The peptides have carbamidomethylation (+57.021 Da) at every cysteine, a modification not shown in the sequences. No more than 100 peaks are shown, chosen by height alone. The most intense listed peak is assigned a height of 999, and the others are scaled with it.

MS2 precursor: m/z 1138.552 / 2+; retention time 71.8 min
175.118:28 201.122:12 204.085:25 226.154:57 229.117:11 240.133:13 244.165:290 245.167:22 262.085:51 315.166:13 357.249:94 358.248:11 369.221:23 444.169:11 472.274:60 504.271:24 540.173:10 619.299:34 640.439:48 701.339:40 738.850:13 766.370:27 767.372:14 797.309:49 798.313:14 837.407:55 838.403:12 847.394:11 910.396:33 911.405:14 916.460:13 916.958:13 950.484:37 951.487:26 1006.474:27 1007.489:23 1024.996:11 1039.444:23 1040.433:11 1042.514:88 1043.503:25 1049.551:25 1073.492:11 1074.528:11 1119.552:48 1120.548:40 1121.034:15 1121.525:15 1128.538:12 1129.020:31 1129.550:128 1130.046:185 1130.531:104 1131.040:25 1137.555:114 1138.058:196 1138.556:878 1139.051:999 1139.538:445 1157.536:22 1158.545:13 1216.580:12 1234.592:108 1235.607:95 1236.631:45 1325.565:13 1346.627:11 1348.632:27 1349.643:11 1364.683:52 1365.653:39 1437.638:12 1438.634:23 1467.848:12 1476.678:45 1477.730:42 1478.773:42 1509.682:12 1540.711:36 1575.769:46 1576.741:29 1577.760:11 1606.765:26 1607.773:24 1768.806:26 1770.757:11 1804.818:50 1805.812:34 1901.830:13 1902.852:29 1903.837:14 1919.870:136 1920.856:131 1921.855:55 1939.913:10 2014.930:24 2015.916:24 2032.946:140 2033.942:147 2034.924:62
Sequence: EVSELREYLDNQVNDDLPK (near certain)
PTMs: none
Formula: C97H154N26O37
Monoisotopic mass: 2275.0968 Da
Cleavages seen: 11 of 18
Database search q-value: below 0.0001
From protein: Phosphoenolpyruvate carboxykinase [GTP] (100115526, A0A7M7G288)
Residues: 692-710
Measured neutral mass: 2275.089 Da
Order taken from the database: E1-V2, S3-E4, L5-Y8, N14-D15, P18-K19
Identified fragments: 244.17 = y2; 357.25 = y3; 472.27 = y4; 701.34 = y6; 1042.51 = y9; 1157.54 = y10; 916.46 = y15(2+); 229.12 = b2; 1006.47 = b8; 1119.55 = b9; 1234.59 = b10; 1348.63 = b11; 1476.68 = b12; 738.85 = b12(2+); 1575.77 = b13; 1804.82 = b15; 1919.87 = b16; 2032.95 = b17; 226.15 = y2-H2O; 1216.58 = b10-H2O; 1901.83 = b16-H2O; 1902.85 = b16-NH3; 2014.93 = b17-H2O; 201.12 = a2; 1129.55 = prec-H2O(2+); 1138.56 = prec(2+); 444.17 = VNDD internal; 245.17 = y2 isotope; 916.96 = y15(2+) isotope; 1120.55 = b9 isotope; 1130.05 = prec-H2O(2+) isotope; 1139.05 = prec(2+) isotope; 1158.55 = y10 isotope; 1349.64 = b11 isotope; 1805.81 = b15 isotope; 2033.94 = b17 isotope

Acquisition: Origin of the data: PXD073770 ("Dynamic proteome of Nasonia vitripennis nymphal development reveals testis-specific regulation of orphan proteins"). Source species: Nasonia vitripennis. The digestion used trypsin. Mass spectrometer: Q Exactive HF.